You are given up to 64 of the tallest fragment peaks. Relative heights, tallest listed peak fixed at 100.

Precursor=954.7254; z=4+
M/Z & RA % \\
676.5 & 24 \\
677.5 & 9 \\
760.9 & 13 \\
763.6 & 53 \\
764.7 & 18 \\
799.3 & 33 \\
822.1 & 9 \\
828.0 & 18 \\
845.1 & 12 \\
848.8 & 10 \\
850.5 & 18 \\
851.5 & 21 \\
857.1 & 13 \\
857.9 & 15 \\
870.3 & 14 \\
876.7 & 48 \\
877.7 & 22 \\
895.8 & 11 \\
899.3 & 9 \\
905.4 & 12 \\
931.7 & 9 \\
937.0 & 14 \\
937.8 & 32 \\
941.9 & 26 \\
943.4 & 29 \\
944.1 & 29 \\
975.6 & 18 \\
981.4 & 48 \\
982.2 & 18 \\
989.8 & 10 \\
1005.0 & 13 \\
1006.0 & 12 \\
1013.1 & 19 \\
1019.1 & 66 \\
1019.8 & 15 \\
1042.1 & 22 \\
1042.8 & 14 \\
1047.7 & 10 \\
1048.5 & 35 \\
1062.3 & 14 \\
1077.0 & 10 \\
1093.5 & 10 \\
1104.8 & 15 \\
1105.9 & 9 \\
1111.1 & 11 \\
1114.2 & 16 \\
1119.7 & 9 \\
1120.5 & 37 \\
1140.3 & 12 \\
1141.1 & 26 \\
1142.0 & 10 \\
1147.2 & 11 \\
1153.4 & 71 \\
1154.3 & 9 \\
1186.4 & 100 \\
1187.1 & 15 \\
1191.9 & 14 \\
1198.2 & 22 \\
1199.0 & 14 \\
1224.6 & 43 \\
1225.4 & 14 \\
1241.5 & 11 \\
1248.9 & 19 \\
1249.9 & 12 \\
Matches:
1. IPESIMKPSASQDEAKPVVDGVDSSGSDLLSSEVVDK | strong
Modified residues: none
Formula: C161H267N41O63S
Calculated monoisotopic mass: 3814.8670 Da
Bonds covered: 11 of 36
Organism: Selaginella moellendorffii
Precursor neutral mass: 3814.872 Da
Explained peaks:
- 676.5: y6
- 677.5: y6 iso1
- 763.6: y7
- 764.7: y7 iso1
- 876.7: y8
- 877.7: y8 iso1
- 989.8: y9
- 1005.0: b19 2+
- 1062.3: b20 2+
- 1104.8: y10
- 1105.9: y10 iso1
- 1140.3: b22 2+
- 1191.9: y11
- 1241.5: b24 2+
- 1248.9: y12
- 1249.9: y12 iso1

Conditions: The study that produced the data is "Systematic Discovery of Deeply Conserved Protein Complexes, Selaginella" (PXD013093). This sample is of Selaginella moellendorffii origin. Conditions of this sample: run type: fraction series; material: green tissue; extract: native protein extract, size exclusion chromatography; fraction: SEC fraction 20. Protein cleavage by trypsin. Tandem mass spectra were obtained on Orbitrap Fusion Lumos. MS2 resolution: low (0.5 m/z tolerance).